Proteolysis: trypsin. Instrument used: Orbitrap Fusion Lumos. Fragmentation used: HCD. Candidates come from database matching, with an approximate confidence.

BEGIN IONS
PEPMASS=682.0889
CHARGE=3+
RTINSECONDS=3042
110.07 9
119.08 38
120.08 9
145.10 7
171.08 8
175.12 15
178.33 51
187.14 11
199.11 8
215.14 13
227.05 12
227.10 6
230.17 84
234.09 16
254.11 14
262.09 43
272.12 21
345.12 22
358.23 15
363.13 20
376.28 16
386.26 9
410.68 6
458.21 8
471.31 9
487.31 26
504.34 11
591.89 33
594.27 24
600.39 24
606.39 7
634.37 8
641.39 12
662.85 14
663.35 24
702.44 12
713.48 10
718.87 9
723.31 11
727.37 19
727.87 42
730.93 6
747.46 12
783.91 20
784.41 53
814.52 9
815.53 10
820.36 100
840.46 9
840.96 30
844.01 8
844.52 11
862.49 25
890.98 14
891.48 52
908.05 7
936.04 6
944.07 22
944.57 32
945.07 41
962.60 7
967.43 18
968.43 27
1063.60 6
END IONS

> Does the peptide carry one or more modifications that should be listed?
Yes. Modification list: a TMT 6/10/11-plex tag on the N-terminus, a TMT 6/10/11-plex tag on K8 and a TMT 6/10/11-plex tag on K11.

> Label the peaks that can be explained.
376.28 (y1), 504.34 (y2), 641.39 (y3), 591.89 (y6++), 730.93 (y8++), 844.01 (y10++), 358.23 (b1), 471.31 (b2), 747.46 (b4), 862.49 (b5), 702.44 (b8++), 487.31 (y2-NH3), 110.07 (H immonium), 230.17 (cleaved tag)

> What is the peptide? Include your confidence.
[TMT6plex]-QLLYDAIK[TMT6plex]HQK[TMT6plex] (prob. 99%)

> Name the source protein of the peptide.
UDP-glucose:glycoprotein glucosyltransferase 1 (UGGT1, Q9NYU2), residues 776 to 786.

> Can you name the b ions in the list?
b1, b2, b4, b5 and b8.